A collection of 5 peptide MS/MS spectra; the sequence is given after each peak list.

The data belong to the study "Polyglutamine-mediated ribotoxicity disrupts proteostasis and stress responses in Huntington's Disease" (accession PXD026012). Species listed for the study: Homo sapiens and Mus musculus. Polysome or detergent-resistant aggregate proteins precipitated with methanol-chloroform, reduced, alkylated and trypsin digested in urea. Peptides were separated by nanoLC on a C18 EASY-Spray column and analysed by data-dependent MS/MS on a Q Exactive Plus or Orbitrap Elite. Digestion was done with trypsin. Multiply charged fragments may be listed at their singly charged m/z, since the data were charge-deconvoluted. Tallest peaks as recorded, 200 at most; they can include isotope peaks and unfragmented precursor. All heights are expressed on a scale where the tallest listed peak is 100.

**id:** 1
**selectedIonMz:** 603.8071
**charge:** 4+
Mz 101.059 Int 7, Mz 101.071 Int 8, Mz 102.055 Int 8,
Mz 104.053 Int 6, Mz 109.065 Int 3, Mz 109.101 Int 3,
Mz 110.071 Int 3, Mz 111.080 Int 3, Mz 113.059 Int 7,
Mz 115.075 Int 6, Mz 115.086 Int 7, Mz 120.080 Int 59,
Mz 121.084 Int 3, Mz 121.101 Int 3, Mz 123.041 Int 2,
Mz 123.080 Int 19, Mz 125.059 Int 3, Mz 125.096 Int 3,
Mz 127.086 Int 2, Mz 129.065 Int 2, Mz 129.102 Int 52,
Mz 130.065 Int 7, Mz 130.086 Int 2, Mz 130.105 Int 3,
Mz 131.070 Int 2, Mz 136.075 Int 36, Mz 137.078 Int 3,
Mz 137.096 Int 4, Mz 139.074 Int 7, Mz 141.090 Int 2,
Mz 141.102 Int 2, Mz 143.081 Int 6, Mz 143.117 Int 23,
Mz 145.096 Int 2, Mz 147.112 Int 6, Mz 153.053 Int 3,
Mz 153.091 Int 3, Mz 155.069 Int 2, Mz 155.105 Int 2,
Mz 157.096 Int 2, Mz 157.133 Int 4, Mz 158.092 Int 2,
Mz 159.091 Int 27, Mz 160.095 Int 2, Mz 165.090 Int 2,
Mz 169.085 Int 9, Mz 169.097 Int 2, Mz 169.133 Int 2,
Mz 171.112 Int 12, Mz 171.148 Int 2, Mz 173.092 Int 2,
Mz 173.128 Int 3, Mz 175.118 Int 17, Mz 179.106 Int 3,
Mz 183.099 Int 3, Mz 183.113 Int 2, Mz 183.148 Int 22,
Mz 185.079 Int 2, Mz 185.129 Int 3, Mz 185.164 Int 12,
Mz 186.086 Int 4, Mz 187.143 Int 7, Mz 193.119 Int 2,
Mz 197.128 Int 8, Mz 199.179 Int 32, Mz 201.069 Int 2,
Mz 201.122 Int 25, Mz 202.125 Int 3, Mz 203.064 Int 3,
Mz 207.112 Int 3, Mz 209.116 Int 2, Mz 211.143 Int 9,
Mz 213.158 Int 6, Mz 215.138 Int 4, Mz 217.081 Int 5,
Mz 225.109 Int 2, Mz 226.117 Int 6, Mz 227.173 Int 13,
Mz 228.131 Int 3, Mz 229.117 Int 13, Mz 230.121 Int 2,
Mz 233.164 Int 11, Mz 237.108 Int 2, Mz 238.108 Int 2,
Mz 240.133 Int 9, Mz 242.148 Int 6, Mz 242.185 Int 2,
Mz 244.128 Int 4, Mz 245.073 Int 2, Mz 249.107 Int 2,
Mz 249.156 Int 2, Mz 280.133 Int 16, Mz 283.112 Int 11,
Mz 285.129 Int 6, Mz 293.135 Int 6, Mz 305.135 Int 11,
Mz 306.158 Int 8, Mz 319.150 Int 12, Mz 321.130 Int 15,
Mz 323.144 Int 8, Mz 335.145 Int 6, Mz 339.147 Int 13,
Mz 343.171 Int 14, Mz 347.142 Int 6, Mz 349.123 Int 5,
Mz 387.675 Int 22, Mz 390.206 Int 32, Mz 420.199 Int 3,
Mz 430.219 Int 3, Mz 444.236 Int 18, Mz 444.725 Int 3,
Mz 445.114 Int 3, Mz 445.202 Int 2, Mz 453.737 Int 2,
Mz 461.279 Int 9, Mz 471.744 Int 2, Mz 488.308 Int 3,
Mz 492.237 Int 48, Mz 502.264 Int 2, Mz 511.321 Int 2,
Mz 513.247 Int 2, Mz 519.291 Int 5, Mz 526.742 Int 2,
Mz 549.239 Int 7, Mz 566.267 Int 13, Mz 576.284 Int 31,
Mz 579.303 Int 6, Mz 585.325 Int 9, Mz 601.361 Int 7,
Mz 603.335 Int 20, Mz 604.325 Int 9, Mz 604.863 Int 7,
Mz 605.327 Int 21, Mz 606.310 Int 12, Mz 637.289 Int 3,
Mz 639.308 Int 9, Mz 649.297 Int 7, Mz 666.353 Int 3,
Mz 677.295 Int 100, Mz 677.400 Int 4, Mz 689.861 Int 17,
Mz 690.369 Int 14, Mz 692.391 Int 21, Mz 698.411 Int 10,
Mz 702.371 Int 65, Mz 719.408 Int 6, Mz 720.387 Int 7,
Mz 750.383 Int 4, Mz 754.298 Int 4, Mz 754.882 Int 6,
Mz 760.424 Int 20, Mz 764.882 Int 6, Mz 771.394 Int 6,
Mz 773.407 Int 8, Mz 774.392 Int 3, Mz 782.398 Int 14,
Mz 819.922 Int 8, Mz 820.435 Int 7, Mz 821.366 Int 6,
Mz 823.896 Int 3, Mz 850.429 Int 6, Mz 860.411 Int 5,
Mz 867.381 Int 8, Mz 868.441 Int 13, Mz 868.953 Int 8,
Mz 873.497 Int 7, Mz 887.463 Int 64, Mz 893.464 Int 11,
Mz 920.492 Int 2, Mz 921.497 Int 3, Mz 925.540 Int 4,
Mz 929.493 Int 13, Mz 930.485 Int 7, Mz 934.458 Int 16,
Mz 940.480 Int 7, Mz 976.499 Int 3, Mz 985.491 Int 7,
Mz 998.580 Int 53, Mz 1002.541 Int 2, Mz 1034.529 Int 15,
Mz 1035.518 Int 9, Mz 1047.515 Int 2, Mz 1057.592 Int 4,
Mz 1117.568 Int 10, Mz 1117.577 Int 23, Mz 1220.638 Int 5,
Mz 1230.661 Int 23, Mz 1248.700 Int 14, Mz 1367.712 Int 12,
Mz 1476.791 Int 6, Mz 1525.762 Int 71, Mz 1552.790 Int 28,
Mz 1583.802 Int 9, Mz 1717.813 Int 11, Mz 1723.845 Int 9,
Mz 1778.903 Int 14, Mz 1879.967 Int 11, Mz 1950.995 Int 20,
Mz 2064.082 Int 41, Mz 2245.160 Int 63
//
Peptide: DRYGGQPLFSEKFPTLWSGAR
Match confidence: near certain
Mods: none
Cleavages seen: 10 of 20
Observed mass: 2411.199 Da
Peak annotations:
ion	m/z
Q immonium	101.071
E immonium	102.055
F immonium	120.080
F immonium 13C	121.084
Y immonium	136.075
Y immonium 13C	137.078
y1-NH3	158.092
W immonium	159.091
W immonium 13C	160.095
y1	175.118
y5-NH3 2+	280.133
b6 2+	339.147
b7 2+	387.675
y4	390.206
y8 2+	444.236
int. EKFP	502.264
b5	549.239
y5	576.284
y15 3+	579.303
a6	649.297
b6	677.295
y12 2+	689.861
y12 2+ 13C	690.369
y13-NH3 2+	754.882
y7-NH3	773.407
y14 2+	819.922
y15 2+	868.441
y8	887.463
y9	1034.529
b13	1525.762
b15	1723.845

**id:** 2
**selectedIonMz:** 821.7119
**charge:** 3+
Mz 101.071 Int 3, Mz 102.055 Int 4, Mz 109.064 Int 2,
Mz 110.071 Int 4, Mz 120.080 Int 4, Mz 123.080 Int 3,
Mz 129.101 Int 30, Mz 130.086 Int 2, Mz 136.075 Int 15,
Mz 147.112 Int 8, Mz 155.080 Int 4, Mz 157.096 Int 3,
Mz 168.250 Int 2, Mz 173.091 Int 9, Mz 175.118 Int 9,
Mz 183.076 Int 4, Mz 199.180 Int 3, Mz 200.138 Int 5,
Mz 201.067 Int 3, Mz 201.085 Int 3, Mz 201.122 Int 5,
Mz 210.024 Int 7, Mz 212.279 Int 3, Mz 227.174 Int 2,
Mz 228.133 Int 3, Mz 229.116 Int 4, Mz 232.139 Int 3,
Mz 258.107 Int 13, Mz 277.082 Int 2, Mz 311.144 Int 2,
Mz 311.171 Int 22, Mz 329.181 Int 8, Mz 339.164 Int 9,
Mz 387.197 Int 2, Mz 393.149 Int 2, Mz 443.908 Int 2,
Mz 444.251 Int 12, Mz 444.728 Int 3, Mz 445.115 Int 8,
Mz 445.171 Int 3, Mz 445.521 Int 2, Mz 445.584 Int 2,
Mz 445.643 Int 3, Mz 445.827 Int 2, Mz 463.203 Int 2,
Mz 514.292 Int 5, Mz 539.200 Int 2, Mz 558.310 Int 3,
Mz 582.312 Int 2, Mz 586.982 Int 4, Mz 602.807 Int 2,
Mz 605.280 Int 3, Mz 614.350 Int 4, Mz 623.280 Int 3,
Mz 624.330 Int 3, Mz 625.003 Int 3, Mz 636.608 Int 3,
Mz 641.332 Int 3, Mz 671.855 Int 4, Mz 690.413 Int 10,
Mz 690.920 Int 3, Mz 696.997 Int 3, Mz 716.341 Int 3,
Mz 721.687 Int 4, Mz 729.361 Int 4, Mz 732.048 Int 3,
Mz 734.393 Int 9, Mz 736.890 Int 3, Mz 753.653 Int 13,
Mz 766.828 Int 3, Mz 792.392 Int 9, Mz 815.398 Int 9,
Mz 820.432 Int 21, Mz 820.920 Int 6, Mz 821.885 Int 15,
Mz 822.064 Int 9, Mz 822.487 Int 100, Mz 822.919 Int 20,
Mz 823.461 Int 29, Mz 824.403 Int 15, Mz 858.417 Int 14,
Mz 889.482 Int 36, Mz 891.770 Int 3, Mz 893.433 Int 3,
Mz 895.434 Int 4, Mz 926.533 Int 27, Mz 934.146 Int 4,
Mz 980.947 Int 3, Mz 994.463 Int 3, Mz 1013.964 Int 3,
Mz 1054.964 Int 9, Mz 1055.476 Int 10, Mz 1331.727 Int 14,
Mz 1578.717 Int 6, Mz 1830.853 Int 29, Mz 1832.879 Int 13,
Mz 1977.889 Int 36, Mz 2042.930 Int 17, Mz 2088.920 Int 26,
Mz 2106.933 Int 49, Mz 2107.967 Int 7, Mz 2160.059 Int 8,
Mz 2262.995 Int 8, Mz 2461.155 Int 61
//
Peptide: EAGVEM(+15.99)DDEEDLSTPNEKLLGR
Match confidence: near certain
Mods: oxidation on M6
Cleavages seen: 11 of 21
Observed mass: 2462.114 Da
Peak annotations:
ion	m/z
a1	102.055
a2	173.091
y1	175.118
b2-H2O	183.076
b2	201.085
int. AGV	228.133
y2	232.139
b3	258.107
b4-H2O	339.164
y9 2+	514.292
y11 2+	614.350
y14-NH3 2+	792.392
y15 2+	858.417
y8	926.533
y16	1830.853
y17	1977.889
y18-CH4SO	2042.930
y18-H2O	2088.920
y18	2106.933

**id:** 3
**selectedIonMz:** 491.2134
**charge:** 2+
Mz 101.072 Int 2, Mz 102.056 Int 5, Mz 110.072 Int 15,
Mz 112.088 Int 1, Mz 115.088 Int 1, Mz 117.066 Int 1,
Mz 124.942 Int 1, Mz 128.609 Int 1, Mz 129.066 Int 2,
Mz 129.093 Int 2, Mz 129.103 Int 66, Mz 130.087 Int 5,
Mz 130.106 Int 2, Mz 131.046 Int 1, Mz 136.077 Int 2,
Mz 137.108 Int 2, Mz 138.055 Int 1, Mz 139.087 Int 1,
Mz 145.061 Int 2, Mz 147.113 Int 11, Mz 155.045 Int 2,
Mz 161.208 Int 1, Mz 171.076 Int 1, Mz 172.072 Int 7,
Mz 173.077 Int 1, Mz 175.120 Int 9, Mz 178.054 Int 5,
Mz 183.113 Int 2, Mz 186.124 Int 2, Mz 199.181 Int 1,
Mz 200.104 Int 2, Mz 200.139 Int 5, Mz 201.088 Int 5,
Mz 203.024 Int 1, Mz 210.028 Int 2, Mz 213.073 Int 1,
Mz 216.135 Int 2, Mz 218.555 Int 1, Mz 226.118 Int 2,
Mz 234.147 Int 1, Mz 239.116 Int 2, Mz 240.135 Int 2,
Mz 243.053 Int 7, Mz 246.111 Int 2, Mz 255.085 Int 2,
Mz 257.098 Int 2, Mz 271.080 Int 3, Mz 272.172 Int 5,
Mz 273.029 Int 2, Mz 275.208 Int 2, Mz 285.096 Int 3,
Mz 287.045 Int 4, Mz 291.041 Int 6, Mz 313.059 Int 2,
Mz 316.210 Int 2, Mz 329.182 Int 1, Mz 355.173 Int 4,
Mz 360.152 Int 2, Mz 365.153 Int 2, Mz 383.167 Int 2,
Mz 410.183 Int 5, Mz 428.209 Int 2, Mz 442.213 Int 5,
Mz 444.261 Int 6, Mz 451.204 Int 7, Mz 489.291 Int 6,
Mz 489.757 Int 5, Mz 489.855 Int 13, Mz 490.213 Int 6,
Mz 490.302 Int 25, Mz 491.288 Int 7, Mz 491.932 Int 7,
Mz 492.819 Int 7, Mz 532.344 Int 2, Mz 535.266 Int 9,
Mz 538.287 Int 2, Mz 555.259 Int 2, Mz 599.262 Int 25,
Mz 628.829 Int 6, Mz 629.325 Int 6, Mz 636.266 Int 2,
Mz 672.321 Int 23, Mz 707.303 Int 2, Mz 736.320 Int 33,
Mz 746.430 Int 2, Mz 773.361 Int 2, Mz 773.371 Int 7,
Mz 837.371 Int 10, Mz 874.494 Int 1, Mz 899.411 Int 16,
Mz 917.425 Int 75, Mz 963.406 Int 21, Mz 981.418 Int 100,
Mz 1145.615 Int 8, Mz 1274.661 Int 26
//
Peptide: SGTHNM(+15.99)YR
Match confidence: very likely
Mods: oxidation on M6
Cleavages seen: 4 of 7
Observed mass: 980.412 Da
Peak annotations:
ion	m/z
H immonium	110.072
R-NH3 immonium	112.088
a2	117.066
Y immonium	136.077
b2	145.061
y1	175.120
b3	246.111
a4	355.173
y5-NH3 2+	360.152
b4-H2O	365.153
b4	383.167
y6-H2O 2+	410.183
y4-CH4SO	535.266
y4	599.262
y5-CH4SO	672.321
y5	736.320
y6-CH4SO	773.371
y6	837.371
p	981.418

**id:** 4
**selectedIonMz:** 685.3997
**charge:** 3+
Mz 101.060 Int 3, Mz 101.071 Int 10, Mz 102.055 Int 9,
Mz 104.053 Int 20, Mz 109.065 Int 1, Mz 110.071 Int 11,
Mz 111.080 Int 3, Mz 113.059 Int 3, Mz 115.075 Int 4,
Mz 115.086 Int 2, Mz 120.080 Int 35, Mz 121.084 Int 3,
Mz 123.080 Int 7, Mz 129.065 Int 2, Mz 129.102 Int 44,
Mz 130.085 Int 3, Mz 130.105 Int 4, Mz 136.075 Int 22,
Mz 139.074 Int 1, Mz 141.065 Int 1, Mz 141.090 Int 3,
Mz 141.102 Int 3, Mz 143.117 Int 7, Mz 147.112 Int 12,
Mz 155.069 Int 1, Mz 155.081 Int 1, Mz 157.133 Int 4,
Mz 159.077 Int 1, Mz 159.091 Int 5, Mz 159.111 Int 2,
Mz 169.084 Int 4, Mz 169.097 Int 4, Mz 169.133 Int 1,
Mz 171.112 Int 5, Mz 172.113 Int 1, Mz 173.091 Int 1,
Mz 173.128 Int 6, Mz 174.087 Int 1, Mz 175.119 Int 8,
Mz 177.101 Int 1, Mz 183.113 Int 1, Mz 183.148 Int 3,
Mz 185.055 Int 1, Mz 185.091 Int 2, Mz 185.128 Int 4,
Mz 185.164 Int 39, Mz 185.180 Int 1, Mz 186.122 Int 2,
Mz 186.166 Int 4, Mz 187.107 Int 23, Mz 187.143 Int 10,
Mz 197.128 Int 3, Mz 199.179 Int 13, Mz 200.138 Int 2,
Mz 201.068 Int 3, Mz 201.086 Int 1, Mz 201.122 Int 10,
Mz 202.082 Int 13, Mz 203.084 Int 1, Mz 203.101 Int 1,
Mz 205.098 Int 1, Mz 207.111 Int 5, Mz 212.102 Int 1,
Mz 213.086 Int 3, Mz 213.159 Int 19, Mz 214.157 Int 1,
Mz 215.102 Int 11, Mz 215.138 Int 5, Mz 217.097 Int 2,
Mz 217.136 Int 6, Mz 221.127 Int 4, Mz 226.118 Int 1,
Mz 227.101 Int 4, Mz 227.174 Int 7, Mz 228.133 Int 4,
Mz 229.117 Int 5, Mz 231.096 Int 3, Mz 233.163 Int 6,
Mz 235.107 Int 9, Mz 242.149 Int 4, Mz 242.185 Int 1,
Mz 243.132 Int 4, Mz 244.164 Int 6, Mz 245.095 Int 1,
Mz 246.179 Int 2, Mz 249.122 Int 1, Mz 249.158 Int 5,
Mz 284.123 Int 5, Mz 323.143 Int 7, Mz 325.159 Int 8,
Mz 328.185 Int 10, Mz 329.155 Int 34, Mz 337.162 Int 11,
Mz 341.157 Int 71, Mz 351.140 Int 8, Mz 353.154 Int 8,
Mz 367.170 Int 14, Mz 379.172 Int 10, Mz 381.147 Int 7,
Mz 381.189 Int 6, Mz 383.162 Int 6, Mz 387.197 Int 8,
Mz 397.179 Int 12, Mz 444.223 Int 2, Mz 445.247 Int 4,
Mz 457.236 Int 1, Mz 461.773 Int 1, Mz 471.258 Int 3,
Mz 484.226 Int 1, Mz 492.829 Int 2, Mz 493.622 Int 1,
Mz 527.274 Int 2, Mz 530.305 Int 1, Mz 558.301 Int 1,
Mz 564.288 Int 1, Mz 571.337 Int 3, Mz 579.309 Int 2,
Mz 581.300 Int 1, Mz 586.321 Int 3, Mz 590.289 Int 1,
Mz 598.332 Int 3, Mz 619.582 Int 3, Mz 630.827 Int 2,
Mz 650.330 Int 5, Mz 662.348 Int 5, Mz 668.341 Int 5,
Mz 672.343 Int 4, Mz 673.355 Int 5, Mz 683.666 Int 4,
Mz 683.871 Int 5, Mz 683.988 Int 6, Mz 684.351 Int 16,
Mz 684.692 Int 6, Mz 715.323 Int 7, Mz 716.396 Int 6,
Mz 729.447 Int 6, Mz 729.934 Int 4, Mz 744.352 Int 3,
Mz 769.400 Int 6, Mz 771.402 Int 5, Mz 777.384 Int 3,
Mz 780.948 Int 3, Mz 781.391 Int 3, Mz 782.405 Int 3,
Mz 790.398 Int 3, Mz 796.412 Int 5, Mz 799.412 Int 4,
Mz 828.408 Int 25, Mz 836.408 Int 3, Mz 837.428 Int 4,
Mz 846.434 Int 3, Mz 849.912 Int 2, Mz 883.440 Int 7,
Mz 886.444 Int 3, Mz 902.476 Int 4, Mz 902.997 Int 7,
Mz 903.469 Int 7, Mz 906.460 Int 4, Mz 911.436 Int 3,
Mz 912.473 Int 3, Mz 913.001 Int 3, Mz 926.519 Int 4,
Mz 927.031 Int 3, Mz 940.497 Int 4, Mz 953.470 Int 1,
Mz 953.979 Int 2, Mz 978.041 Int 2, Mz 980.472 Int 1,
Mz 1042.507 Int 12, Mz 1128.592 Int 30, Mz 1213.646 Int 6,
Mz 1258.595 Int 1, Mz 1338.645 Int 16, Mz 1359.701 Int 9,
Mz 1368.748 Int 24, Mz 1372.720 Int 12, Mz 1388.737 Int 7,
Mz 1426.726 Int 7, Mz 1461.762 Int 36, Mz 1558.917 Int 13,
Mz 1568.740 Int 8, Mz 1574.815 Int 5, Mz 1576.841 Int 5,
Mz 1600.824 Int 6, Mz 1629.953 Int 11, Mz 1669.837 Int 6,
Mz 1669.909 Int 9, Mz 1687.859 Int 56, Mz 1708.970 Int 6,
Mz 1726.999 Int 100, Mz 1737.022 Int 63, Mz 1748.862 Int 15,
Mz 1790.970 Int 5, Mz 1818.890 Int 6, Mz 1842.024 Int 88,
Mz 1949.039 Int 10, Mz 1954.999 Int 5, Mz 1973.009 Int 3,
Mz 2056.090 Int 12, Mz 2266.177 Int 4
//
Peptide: VIDPATATSVDLRDIKIVK
Match confidence: very likely
Mods: none
Cleavages seen: 8 of 18
Observed mass: 2053.177 Da
Peak annotations:
ion	m/z
y1-H2O	129.102
y1-NH3	130.085
y1-H2O 13C	130.105
y1	147.112
a2	185.164
a2 13C	186.166
b2	213.159
y2	246.179
int. DPA	284.123
b3	328.185
y8 2+	492.829
b6-H2O	579.309
b8	769.400
y17-NH3 2+	913.001
y14	1558.917
y15	1629.953
y16	1726.999
y17	1842.024

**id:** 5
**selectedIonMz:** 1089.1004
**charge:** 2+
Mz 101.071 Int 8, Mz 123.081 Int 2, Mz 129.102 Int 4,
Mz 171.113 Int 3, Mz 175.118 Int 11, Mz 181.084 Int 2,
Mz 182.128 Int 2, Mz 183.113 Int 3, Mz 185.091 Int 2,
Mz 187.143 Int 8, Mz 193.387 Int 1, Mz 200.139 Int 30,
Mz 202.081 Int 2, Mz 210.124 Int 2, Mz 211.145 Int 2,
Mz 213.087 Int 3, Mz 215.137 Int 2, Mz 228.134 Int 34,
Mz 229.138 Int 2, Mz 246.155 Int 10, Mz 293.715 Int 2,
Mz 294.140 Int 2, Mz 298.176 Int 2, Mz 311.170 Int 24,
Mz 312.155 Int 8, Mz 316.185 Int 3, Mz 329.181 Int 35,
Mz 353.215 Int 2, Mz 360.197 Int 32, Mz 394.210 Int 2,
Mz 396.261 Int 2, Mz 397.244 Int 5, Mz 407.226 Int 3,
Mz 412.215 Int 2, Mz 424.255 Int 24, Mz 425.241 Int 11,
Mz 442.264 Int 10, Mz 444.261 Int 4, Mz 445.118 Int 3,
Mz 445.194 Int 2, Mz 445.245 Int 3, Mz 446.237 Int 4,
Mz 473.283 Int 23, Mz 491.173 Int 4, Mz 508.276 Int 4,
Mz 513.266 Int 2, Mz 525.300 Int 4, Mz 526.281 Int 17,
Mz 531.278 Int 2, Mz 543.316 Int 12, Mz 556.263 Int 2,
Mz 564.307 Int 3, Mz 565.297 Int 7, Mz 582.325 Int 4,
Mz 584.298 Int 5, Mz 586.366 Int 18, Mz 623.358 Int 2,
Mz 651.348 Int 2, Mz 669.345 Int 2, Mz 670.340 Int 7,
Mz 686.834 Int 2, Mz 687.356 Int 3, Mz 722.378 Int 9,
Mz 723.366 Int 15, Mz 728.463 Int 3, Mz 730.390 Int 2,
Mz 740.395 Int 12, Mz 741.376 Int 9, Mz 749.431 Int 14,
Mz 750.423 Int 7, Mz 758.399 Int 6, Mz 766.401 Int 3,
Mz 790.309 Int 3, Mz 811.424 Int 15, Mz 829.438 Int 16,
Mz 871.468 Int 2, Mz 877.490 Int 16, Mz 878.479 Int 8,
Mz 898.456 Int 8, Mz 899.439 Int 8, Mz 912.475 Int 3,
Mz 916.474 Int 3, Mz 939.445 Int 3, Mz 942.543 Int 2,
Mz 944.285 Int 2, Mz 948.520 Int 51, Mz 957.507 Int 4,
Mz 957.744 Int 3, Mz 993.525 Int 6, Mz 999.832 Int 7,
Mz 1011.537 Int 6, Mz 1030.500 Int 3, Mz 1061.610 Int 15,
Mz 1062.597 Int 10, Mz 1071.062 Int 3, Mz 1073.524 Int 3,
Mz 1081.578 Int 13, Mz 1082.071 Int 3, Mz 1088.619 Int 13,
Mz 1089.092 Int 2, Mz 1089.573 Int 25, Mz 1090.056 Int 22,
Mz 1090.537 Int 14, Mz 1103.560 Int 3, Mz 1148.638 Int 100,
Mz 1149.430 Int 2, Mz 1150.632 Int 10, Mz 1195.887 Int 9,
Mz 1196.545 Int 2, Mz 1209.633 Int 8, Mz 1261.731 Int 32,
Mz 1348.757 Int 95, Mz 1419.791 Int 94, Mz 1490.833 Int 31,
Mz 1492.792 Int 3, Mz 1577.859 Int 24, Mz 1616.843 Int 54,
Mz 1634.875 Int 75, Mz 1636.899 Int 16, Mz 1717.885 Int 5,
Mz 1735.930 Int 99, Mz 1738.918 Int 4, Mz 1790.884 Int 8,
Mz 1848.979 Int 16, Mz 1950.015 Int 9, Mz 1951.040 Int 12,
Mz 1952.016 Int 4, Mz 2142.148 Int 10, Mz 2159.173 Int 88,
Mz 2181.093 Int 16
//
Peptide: QVTITGSAASISLAQYLINAR
Match confidence: near certain
Mods: none
Cleavages seen: 19 of 20
Observed mass: 2176.186 Da
Peak annotations:
ion	m/z
a1	101.071
y1	175.118
int. TI-CO	187.143
a2	200.139
b2-H2O	210.124
int. TI	215.137
b2	228.134
b2 13C	229.138
y2	246.155
int. TIT-H2O	298.176
b3-H2O	311.170
b3-NH3	312.155
int. TIT	316.185
b3	329.181
y3	360.197
b4-H2O	424.255
b4-NH3	425.241
b4	442.264
y4	473.283
b5-H2O	525.300
b5-NH3	526.281
b5	543.316
b6-H2O	582.325
y5	586.366
b7-H2O	669.345
b7-NH3	670.340
b7	687.356
b8-H2O	740.395
b8-NH3	741.376
y6	749.431
b8	758.399
b9-H2O	811.424
b9	829.438
y7	877.490
b10-H2O	898.456
b10-NH3	899.439
b10	916.474
y8	948.520
b11-H2O	1011.537
y9	1061.610
p 2+	1089.092
y10	1148.638
y11	1261.731
y12	1348.757
y13	1419.791
y14	1490.833
y15	1577.859
y16	1634.875
y17	1735.930